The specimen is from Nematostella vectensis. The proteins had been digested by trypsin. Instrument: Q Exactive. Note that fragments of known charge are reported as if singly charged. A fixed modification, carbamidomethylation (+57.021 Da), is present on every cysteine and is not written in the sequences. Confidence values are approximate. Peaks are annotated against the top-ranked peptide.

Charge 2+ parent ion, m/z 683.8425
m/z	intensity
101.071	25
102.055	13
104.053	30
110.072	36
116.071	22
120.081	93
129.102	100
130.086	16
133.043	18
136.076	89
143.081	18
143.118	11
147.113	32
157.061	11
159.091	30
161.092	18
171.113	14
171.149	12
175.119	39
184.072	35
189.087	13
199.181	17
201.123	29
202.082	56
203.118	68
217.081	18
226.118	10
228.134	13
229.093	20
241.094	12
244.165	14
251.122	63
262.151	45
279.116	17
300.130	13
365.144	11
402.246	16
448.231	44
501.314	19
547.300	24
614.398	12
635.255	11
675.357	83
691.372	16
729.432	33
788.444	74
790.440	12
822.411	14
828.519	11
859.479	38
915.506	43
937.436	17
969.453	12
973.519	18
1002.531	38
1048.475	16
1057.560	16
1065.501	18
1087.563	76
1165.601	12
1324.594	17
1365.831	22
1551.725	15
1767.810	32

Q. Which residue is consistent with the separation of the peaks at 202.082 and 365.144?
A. The interval measures 163.062 and matches tyrosine (Y), residue mass 163.063.

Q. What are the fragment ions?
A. 175.119: y1 +R | 402.246: y3 +VQ | 501.314: y4 +V | 614.398: y5 +I | 729.432: y6 +D | 915.506: y7 +W | 1002.531: y8 +S | 1165.601: y9 +Y | 202.082: b2 +SN | 365.144: b3 +Y | 184.072: b2-18 | 101.071: Imm-Q | 136.076: Imm-Y | 159.091: Imm-W

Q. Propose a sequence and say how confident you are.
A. SNYSWDIVVQR (near certain)